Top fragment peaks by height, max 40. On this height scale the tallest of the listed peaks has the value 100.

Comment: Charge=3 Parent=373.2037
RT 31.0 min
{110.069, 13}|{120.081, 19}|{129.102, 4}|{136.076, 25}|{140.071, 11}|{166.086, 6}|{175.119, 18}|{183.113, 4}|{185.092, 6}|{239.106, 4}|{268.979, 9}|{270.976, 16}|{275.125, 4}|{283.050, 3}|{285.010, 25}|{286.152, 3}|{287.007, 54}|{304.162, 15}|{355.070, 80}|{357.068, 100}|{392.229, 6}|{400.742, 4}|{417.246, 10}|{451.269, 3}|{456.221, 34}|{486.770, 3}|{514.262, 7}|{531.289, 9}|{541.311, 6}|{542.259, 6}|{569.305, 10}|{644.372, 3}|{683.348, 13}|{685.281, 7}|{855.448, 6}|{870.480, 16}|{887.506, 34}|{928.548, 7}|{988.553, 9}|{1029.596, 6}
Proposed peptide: ETSRLNIER, 0.99
Mods: none; Monoisotopic mass: 1116.5887 Da; Precursor mass error: +0.5 ppm; Matched intensity: 31%; Bonds covered: 8 of 8; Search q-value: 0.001; Taxon: Homo sapiens; Precursor neutral mass: 1116.589 Da; Stretches of unproven order: none
Marked peaks:
175.12 y1
304.16 y2
417.25 y3
531.29 y4
644.37 y5
400.74 y6++
887.51 y7
988.55 y8
286.15 y2-H2O
514.26 y4-NH3
392.23 y6-NH3++
870.48 y7-NH3
456.22 b4-H2O
569.31 b5-H2O
683.35 b6-H2O

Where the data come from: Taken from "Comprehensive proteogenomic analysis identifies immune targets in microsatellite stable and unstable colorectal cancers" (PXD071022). Sample source (organism): Homo sapiens. The peptides under study were measured in the absence of a protease digestion step. Source instrument: Orbitrap Ascend.